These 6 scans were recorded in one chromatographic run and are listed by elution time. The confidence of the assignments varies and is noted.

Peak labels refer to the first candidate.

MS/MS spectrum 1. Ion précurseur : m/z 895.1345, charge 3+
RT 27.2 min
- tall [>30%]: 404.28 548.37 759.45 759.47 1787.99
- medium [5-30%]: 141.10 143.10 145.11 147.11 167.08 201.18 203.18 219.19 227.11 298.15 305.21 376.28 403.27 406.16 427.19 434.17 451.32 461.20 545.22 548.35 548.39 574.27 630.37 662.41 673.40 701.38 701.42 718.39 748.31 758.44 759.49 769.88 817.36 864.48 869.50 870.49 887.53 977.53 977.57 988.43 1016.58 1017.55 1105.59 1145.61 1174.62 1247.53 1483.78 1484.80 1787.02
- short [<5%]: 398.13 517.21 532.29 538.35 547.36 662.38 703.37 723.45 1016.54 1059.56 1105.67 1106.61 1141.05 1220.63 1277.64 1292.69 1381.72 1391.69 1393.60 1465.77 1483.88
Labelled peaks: y_1 +K(itraq8) at 451.32 | y_2 +P at 548.37 | y_3 +N at 662.41 | y_4 +P at 759.47 | y_5 +Q at 887.53 | y_6 +E at 1016.58 | y_7 +E at 1145.61 | y_8 +F at 1292.69 | b_1 +(itraq8)-V at 404.28 | b_3 +PE at 630.37 | b_4 +A at 701.42 | b_5 +Y at 864.48 | b_6 +L at 977.57 | b_8 +QN(deam) at 1220.63 | b_9 +G at 1277.64 | b_10 +N at 1391.69 | y_5-17 at 870.49 | a_1 at 376.28 | internal FEE at 406.16 | internal N(deam)GNF at 434.17 | internal PEAY at 461.20
Assignment: (itraq8)-VPEAYLQN(deam)GNFEEQPNPK(itraq8) (45%); else (itraq8)-VPEAYLQ(deam)NGNFEEQPNPK(itraq8) (30%); else (itraq8)-VPEAYLQNGNFEEQPNPK(itraq8) as its M+1 isotope (15%); else none of these (10%)
Either deamidation, or the instrument picked a heavier isotope.

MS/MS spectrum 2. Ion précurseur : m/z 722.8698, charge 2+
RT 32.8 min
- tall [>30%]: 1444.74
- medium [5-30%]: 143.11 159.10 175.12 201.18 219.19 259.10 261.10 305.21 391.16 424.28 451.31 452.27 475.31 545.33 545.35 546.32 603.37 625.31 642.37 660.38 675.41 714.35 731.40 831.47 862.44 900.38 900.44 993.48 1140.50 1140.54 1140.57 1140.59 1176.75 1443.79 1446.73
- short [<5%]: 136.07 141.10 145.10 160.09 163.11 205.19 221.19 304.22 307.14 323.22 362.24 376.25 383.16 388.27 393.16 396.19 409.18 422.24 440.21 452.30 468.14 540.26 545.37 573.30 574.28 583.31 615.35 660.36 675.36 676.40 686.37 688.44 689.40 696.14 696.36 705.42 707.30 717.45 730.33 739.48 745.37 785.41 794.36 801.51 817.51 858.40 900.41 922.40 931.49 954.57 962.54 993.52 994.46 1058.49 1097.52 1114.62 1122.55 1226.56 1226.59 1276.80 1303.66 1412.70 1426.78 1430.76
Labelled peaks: y_1 +R at 175.12 | y_5 at 545.33 | y_6 +N(deam) at 660.36 | y_7 +A at 731.40 | y_8 +M at 862.44 | y_9 +M at 993.48 | b_3 +(itraq8)-FMM at 714.35 | b_4 +A at 785.41 | b_5 +N(deam) at 900.41 | b_7 +GT at 1058.49 | y_6-18 at 642.37 | b_3-18 at 696.36 | a_1 at 424.28 | a_3 at 686.37 | whole tag at 305.21
Assignment: (itraq8)-FMMAN(deam)GTLVR (85%); else none of these (15%)
Formula: C56[13C]7H105N16[15N]O17S2
Precursor error: -18.7 ppm
Explained intensity: 16%
Cleavages seen: 7 of 9
Order not shown by the fragments: G6-T7, L8-V9

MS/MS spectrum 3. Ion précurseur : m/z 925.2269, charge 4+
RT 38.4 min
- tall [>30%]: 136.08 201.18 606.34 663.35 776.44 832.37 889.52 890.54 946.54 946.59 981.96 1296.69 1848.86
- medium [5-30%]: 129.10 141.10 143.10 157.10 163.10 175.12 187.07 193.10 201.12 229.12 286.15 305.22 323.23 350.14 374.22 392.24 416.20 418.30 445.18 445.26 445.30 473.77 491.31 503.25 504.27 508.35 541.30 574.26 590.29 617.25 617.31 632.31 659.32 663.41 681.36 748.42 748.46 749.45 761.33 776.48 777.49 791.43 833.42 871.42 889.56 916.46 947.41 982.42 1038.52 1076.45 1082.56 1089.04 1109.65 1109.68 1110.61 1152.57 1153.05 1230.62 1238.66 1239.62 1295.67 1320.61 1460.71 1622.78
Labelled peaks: y_1 +R at 175.12 | y_3 +AQ at 374.22 | y_4 +E at 503.25 | y_5 +E at 632.31 | y_6 +E at 761.33 | y_7 +A at 832.37 | y_8 +D at 947.41 | y_9 +E at 1076.45 | y_12 +GGK(itraq8) at 1622.78 | y_14 +PE at 1848.86 | y_15^2 +N at 981.96 | y_16^2 +I at 1038.52 | y_18^2 +EV at 1152.57 | y_20^2 +GV at 1230.62 | b_2 +(itraq8)-SV at 491.31 | b_3 +N(deam) at 606.34 | b_5 +GL at 776.44 | b_6 +L at 889.52 | b_7 +G at 946.54 | b_9 +YE at 1238.66 | b_10 +G at 1295.67 | y_2-17 at 286.15 | internal VE at 229.12 | imm Y at 136.08
Assignment: (itraq8)-SVN(deam)GLLGYEGVEVINPEGGK(itraq8)EDAEEEAQR (90%)
Formula: C144[13C]14H253N41[15N]2O58
Precursor error: +5.5 ppm
Explained intensity: 50%
Cleavages seen: 20 of 28
Order not shown by the fragments: S1-V2, G4-L5, Y8-E9, E12-V13, P16-E17, G18-K20, A27-Q28

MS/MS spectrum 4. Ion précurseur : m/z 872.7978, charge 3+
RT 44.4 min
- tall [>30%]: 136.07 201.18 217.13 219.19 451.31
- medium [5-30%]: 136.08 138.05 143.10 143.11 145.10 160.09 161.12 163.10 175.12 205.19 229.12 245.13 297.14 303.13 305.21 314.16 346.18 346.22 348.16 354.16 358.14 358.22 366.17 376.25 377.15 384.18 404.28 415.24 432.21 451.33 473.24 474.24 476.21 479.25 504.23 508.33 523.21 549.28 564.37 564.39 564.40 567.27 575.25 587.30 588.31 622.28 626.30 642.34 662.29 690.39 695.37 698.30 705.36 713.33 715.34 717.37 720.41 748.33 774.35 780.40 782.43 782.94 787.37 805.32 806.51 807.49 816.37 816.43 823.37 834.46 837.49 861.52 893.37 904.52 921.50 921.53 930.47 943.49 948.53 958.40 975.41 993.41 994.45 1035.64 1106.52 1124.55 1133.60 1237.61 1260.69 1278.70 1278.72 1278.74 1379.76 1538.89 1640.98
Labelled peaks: y_1 +K(itraq8) at 451.31 | y_2 +L at 564.40 | y_4 +NQ at 806.51 | y_5 +D at 921.53 | y_8 +PFL at 1278.74 | y_9 +T at 1379.76 | y_9^2 at 690.39 | b_6 at 622.28 | b_9 +GSG at 823.37 | b_13 at 1237.61 | y_5-17 at 904.52 | b_5-18 at 476.21 | b_7-17 at 662.29 | b_8-18 at 748.33 | b_10-17 at 893.37 | b_11-18 at 993.41 | b_12-18 at 1106.52 | internal DNQ at 358.14 | internal PFLD at 473.24 | internal PFLDNQ at 715.34 | imm Y at 136.07 | whole tag at 305.21
Assignment: VGYSSQGSGSTLITPFLDNQLK(itraq8) (90%)
Formula: C109[13C]7H186N29[15N]O38
Precursor error: -1.3 ppm
Explained intensity: 27%
Cleavages seen: 8 of 21
Source protein: Proteasome subunit beta (Ahy_A02g006243, A0A445E9A2)
Taxon: Arachis hypogaea
Order not shown by the fragments: V1-Q6, G7-G9, S10-I13, P15-L17, N19-Q20

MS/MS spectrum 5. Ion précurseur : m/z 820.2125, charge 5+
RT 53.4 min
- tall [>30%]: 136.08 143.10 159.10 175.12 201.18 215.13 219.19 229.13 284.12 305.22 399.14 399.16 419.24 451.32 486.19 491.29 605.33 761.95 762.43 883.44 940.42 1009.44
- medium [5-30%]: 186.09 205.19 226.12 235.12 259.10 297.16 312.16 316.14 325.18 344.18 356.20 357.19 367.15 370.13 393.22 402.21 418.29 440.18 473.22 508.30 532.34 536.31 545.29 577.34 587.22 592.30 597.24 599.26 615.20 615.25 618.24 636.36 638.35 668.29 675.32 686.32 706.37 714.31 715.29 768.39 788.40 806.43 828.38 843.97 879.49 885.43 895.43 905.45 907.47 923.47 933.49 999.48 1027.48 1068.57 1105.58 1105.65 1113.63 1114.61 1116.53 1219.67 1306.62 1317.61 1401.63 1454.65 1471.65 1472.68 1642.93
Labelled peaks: y_1 +R at 175.12 | y_3 +PF at 419.24 | y_6 +FK(itraq8)D at 1113.63 | y_10^2 at 762.43 | y_11^2 +Y at 843.97 | y_16^2 at 1114.61 | b_1 +(itraq8)-W at 491.29 | b_2 +N at 605.33 | b_3 +Y at 768.39 | b_4 +D at 883.44 | b_6 +GS at 1027.48 | b_11 at 1471.65 | y_3-17 at 402.21 | b_11-17 at 1454.65 | a_2 at 577.34 | a_6 at 999.48 | internal APG at 226.12 | internal PGE at 284.12 | internal PGEDS at 486.19 | imm Y at 136.08
Assignment: (itraq8)-WNYDGSSTGQAPGEDSEVILYPQ(deam)AIFK(itraq8)DPFR (80%); else none of these (20%)

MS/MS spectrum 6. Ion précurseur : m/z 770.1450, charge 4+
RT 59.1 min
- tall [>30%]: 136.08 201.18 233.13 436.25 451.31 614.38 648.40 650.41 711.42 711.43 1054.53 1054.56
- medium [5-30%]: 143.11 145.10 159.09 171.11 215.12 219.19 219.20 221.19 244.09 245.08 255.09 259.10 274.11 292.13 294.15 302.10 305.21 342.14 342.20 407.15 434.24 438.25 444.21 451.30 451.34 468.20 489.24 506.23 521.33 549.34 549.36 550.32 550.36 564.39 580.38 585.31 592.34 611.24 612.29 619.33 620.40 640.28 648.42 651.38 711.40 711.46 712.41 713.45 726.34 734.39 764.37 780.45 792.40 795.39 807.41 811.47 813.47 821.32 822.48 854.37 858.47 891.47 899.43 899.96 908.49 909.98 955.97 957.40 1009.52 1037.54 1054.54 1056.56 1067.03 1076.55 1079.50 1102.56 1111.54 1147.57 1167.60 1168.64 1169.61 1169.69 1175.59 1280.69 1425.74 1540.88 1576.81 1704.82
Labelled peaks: y_1 +K(itraq8) at 451.31 | y_2 +Y at 614.38 | y_3 +P at 711.43 | y_13^2 at 899.43 | b_1 +(itraq8)-M at 436.25 | b_2 +L at 549.34 | b_3 +V at 648.40 | b_4 +Y at 811.47 | b_6 +QD at 1054.56 | b_12 at 1704.82 | b_6-17 at 1037.54 | internal YQD at 407.15 | imm Y at 136.08 | whole tag at 305.21
Assignment: (itraq8)-MLVYQDLLTGDELLSDSFPYK(itraq8) with a sodium ion in place of a proton (+21.982 Da) (unlocalised) (90%)

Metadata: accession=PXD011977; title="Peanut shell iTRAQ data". The specimen is from Arachis hypogaea. Sample details: run type: fraction series; material: shell; extract: high-pH reversed-phase peptide fraction; itraq channels: mixed treatment conditions. Digestion of the proteins employed trypsin. Analysis was carried out on TripleTOF 5600.